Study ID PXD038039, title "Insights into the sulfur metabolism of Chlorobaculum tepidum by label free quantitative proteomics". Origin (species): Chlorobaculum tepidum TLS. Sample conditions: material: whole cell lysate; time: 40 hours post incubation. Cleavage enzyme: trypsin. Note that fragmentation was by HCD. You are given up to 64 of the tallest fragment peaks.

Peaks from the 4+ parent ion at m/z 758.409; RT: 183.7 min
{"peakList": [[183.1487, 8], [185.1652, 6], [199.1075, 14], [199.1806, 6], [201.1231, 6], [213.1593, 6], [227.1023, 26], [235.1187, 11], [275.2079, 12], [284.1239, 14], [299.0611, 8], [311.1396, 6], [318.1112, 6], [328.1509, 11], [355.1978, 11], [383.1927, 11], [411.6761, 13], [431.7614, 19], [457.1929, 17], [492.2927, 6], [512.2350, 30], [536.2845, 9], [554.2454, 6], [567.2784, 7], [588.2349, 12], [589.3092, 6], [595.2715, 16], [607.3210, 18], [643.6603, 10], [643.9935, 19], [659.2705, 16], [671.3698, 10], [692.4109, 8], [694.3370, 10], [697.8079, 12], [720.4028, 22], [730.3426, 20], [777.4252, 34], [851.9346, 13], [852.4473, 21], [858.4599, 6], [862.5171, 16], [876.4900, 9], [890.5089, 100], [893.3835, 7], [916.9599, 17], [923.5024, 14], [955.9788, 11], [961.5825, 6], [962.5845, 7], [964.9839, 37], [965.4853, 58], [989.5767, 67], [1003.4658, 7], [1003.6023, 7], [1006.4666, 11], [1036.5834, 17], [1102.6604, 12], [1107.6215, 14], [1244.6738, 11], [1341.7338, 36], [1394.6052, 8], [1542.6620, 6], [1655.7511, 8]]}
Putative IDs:
#1 AGLLHDIGLVLPETEMPHALAGMEFLKK (prob. 99%)
PTMs: none | Monoisotopic mass: 3029.6082 Da | Bonds covered: 14 of 27 | Protein: Ribonuclease Y (rny, Q8KEF5) | Position in protein: 368-395 | Measured neutral mass: 3029.607 Da
Annotation: 185.1652 -> int. LV-CO, 199.1075 -> int. PE-CO, 213.1593 -> int. LV, 227.1023 -> int. PE, 235.1187 -> int. PH, 275.2079 -> y2, 318.1112 -> int. GME, 328.1509 -> int. PET, 457.1929 -> int. PETE, 492.2927 -> b5, 588.2349 -> int. PETEM, 589.3092 -> b6-H2O, 607.3210 -> b6, 643.6603 -> y17+++, 643.9935 -> y17+++ isotope, 671.3698 -> y12++, 692.4109 -> a7, 720.4028 -> b7, 777.4252 -> b8, 851.9346 -> y15++, 862.5171 -> a9, 890.5089 -> b9, 923.5024 -> y8, 955.9788 -> y17-H2O++, 961.5825 -> a10, 962.5845 -> a10 isotope, 964.9839 -> y17++, 965.4853 -> y17++ isotope, 989.5767 -> b10, 1036.5834 -> y9, 1102.6604 -> b11, 1107.6215 -> y10, 1244.6738 -> y11, 1341.7338 -> y12